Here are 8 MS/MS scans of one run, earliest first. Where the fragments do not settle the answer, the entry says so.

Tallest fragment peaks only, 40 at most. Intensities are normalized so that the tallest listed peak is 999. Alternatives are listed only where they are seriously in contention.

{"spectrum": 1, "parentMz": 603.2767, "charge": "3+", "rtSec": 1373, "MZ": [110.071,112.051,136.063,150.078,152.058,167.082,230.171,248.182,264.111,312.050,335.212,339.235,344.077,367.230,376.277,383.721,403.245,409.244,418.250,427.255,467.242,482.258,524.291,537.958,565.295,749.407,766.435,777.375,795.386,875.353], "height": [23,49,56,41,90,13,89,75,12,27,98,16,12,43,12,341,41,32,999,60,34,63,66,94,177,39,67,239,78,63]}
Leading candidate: [+229.1629]-HDT[+79.9663]PDPS[+79.9663]PLRGAR
Posterior probability: 90%
Modified residues: a TMT 6/10/11-plex tag on the N-terminus, phosphorylation on T3 and phosphorylation on S7
Source protein: BUD13 homolog (BUD13, Q9BRD0)
Taxon: Homo sapiens
Identified fragments:
335.212 y6++
467.242 y8++
367.230 b1
482.258 b2
875.353 b5
418.250 y8-H3PO4++
524.291 y10-H3PO4++
565.295 b3-H3PO4
777.375 b5-H3PO4
339.235 a1
110.071 Imm-H
230.171 cleaved tag

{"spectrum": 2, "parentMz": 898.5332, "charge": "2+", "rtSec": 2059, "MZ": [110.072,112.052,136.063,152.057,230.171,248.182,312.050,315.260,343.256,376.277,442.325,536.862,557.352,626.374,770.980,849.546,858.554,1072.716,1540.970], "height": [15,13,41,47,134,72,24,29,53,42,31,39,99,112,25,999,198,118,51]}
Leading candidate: [+229.1629]-IVDS[+79.9663]PEK[+229.1629]LK[+229.1629]
Posterior probability: 99%
Modified residues: a TMT 6/10/11-plex tag on the N-terminus, phosphorylation on S4, a TMT 6/10/11-plex tag on K7 and a TMT 6/10/11-plex tag on K9
Source protein: Kinetochore protein Nuf2 (NUF2, Q9BZD4)
Taxon: Homo sapiens
Identified fragments:
376.277 y1
1072.716 y5
536.862 y5++
343.256 b1
442.325 b2
557.352 b3
626.374 b4-H3PO4
315.260 a1
849.546 p-H3PO4++
230.171 cleaved tag

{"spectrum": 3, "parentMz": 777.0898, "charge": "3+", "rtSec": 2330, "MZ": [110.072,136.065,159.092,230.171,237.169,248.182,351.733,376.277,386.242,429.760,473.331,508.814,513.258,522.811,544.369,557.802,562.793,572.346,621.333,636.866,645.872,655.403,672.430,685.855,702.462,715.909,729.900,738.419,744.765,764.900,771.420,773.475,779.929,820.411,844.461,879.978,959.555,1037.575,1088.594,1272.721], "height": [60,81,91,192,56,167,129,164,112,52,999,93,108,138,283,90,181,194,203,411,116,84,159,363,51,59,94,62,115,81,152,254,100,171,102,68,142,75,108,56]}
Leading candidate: [+229.1629]-K[+229.1629]DS[+79.9663]SSVVEWTQAPK[+229.1629]
Posterior probability: 85%
Alternative assignments: [+229.1629]-K[+229.1629]DSS[+79.9663]SVVEWTQAPK[+229.1629] (prob. 10%)
These differ only in where the modification sits.
Modified residues: a TMT 6/10/11-plex tag on the N-terminus, a TMT 6/10/11-plex tag on K1, phosphorylation on S3 and a TMT 6/10/11-plex tag on K14
Source protein: TBC1 domain family member 15 (TBC1D15, Q8TC07)
Taxon: Homo sapiens
Identified fragments (first sequence):
376.277 y1
473.331 y2
237.169 y2++
544.369 y3
672.430 y4
773.475 y5
959.555 y6
1088.594 y7
702.462 b2
351.733 b2++
621.333 b7++
685.855 b8++
655.403 y4-NH3
386.242 b3-H3PO4++
429.760 b4-H3PO4++
513.258 b5-H2O++
522.811 b6-H3PO4++
562.793 b6-H2O++
572.346 b7-H3PO4++
1272.721 b8-H3PO4
636.866 b8-H3PO4++
729.900 b9-H3PO4++
820.411 b10-H2O++
844.461 b11-H3PO4++
879.978 b12-H3PO4++
159.092 Imm-W
230.171 cleaved tag

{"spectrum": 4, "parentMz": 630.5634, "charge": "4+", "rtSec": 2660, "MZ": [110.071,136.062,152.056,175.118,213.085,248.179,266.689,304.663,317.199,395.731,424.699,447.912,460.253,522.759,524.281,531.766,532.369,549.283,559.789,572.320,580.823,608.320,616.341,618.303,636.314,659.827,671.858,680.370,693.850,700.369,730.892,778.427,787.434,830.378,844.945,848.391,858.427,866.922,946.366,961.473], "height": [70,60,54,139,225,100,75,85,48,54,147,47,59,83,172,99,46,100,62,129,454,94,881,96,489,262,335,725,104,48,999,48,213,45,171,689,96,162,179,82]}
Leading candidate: [+229.1629]-SYSS[+79.9663]PDITQAIQEEEK[+229.1629]R
Posterior probability: 45%
Alternative assignments: [+229.1629]-SYS[+79.9663]SPDITQAIQEEEK[+229.1629]R (prob. 45%); [+229.1629]-S[+79.9663]YSSPDITQAIQEEEK[+229.1629]R (prob. 5%)
These differ only in where the modification sits.
Source protein: Ubiquitin carboxyl-terminal hydrolase 8 (USP8, P40818)
Taxon: Homo sapiens
Identified fragments (first sequence):
175.118 y1
532.369 y2
266.689 y2++
395.731 y4++
460.253 y5++
524.281 y6++
580.823 y7++
616.341 y8++
680.370 y9++
730.892 y10++
787.434 y11++
844.945 y12++
317.199 b1
946.366 b6
671.858 y9-NH3++
778.427 y11-H2O++
549.283 b3-H2O
636.314 b4-H3PO4
848.391 b6-H3PO4
961.473 b7-H3PO4
213.085 int PD

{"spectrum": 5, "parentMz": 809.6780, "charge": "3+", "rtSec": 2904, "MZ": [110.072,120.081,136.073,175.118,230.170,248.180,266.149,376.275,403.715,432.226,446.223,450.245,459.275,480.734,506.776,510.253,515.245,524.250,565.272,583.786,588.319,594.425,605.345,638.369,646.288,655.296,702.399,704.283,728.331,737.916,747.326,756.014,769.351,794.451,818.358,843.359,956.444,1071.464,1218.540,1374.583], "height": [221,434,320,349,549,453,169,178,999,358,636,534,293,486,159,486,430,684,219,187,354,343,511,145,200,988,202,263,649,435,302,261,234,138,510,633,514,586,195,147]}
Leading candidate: [+229.1629]-SAAEM[+15.9949]Y[+79.9663]GSSFDLDYDFQR
Posterior probability: 35%
Alternative assignments: [+229.1629]-SAAEM[+15.9949]YGS[+79.9663]SFDLDYDFQR (prob. 35%); [+229.1629]-SAAEM[+15.9949]YGSS[+79.9663]FDLDYDFQR (prob. 30%)
These differ only in where the modification sits.
Source protein: Isoform C1 of Heterogeneous nuclear ribonucleoproteins C1/C2 (HNRNPC, P07910-2)
Taxon: Homo sapiens
Identified fragments (first sequence):
175.118 y1
450.245 y3
565.272 y4
728.331 y5
843.359 y6
956.444 y7
1071.464 y8
1218.540 y9
459.275 b3
588.319 b4
1374.583 y11-H2O
120.081 Imm-F
136.073 Imm-Y
230.170 cleaved tag

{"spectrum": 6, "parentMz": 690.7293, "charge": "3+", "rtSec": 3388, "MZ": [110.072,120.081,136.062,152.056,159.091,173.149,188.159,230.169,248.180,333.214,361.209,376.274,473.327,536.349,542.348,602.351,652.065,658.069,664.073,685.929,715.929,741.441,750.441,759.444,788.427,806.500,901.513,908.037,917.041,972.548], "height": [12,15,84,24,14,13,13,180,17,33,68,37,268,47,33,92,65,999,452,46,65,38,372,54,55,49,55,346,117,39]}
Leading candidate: [+229.1629]-MLQWLATK[+229.1629]S[+79.9663]PK[+229.1629]
Posterior probability: 99%
Modified residues: a TMT 6/10/11-plex tag on the N-terminus, a TMT 6/10/11-plex tag on K8, phosphorylation on S9 and a TMT 6/10/11-plex tag on K11
Source protein: Abasic site processing protein HMCES (HMCES, Q96FZ2)
Taxon: Homo sapiens
Identified fragments:
376.274 y1
473.327 y2
361.209 b1
602.351 b3
788.427 b4
901.513 b5
972.548 b6
715.929 b8++
542.348 y3-H3PO4
536.349 y6-H3PO4++
685.929 y8-H3PO4++
806.500 y10-H3PO4++
750.441 b9-H3PO4++
333.214 a1
658.069 p-H3PO4+++
159.091 Imm-W
230.169 cleaved tag

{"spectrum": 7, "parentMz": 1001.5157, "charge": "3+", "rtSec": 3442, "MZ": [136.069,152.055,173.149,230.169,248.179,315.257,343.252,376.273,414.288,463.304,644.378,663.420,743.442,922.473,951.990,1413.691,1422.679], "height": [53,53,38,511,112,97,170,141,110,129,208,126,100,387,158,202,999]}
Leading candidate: [+229.1629]-LATEVNWDEEK[+229.1629]EC[+58.0055]FESLSK[+229.1629]
Posterior probability: 90%
Source protein: DNA mismatch repair protein Mlh1 (MLH1, P40692)
Taxon: Homo sapiens
Identified fragments:
376.273 y1
463.304 y2
663.420 y4
343.252 b1
414.288 b2
644.378 b4
743.442 b5
951.990 b12++
315.257 a1
230.169 cleaved tag

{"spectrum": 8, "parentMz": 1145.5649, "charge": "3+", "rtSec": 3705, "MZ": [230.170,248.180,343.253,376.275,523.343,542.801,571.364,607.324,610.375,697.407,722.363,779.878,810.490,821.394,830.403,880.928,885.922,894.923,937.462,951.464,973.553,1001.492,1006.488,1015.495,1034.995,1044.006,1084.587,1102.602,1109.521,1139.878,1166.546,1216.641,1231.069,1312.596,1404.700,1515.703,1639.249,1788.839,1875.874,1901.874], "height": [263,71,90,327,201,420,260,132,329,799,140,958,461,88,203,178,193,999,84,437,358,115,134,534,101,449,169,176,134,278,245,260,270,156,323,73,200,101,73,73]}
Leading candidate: [+229.1629]-LLDRNQDETEDTELQGMNEYLSSFK[+229.1629] selected as M+1
Posterior probability: 90%
Modified residues: a TMT 6/10/11-plex tag on the N-terminus and a TMT 6/10/11-plex tag on K25
Identified fragments:
376.275 y1
523.343 y2
610.375 y3
697.407 y4
810.490 y5
973.553 y6
1102.602 y7
1216.641 y8
1404.700 y10
343.253 b1
571.364 b3
1084.587 b7
542.801 b7++
607.324 b8++
722.363 b10++
779.878 b11++
830.403 b12++
1788.839 b13
894.923 b13++
951.464 b14++
1015.495 b15++
1044.006 b16++
1109.521 b17++
1166.546 b18++
1231.069 b19++
1312.596 b20++
821.394 b12-H2O++
885.922 b13-H2O++
1006.488 b15-H2O++
1034.995 b16-H2O++
230.170 cleaved tag

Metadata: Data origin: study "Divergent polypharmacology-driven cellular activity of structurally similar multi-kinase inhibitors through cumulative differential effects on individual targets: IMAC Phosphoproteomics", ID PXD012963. Derived from Homo sapiens. The study compares two structurally related multi-kinase inhibitors, foretinib and cabozantinib, in lung cancer cells to explain their different anticancer activity. This dataset holds IMAC phosphoproteomics of H1155 cells treated with either drug or DMSO in duplicate, with all six samples combined in one TMT 6-plex pool and split into fractions. The sample: strain: NCI-H1155; material: cells; health: lung cancer cell line; dose: 1 µM; time: 3 h; extract: IMAC phosphopeptide enrichment; tmt channels: DMSO vehicle, foretinib, cabozantinib (duplicates each). Enzymatic digestion was performed using trypsin. The peptides were measured on Q Exactive.